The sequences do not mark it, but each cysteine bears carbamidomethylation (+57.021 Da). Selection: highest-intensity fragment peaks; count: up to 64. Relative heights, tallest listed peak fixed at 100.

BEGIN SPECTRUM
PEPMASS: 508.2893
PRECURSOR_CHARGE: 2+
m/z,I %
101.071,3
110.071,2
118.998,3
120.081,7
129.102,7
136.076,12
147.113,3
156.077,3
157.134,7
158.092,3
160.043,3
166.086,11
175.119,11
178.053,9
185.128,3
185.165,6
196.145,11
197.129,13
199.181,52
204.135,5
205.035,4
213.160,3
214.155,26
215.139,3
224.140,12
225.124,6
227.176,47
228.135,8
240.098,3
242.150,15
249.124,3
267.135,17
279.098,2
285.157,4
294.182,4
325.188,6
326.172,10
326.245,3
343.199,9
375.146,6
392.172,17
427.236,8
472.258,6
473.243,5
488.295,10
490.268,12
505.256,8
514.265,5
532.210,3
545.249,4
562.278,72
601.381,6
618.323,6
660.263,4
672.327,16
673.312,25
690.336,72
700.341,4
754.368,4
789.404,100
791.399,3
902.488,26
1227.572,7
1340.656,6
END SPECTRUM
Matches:
1) ILVQGLGCR (near certain)
Mass error: -0.4 ppm
Intensity explained: 59%
Backbone bonds with an ion: 7 of 8
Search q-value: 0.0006
Protein: Nucleolar protein 6 (Nol6, Q8R5K4)
Position in protein: 519-527
Taxon: Mus musculus
Peptide ends: one end was not made by the enzyme
Order not shown by the fragments: G7-C8
Interpreted peaks: {"101.071": "Q immonium", "158.092": "y1-NH3+", "175.119": "y1+", "185.165": "internal LV-CO", "199.181": "a2+", "213.160": "internal LV", "227.176": "b2+", "228.135": "internal VQ", "285.157": "internal VQG", "326.245": "b3+", "375.146": "y3-NH3+", "392.172": "y3+", "505.256": "y4+", "545.249": "y5-NH3+", "562.278": "y5+", "673.312": "y6-NH3+", "690.336": "y6+", "789.404": "y7+", "902.488": "y8+"}

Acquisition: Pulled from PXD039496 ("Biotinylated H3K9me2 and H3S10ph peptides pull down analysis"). Organism of origin: Mus musculus. Sample conditions: strain: EGFP-SSC cell line; material: spermatogonial stem cell lysate; treatment: H3S10ph peptide bait; time: 48 h differentiation co-culture; extract: biotin-streptavidin peptide pull-down, on-bead digest. Digestion enzyme: trypsin. The instrument in this experiment was Orbitrap Fusion Lumos. Where isotope peaks gave a fragment's charge, it was converted to its singly charged m/z.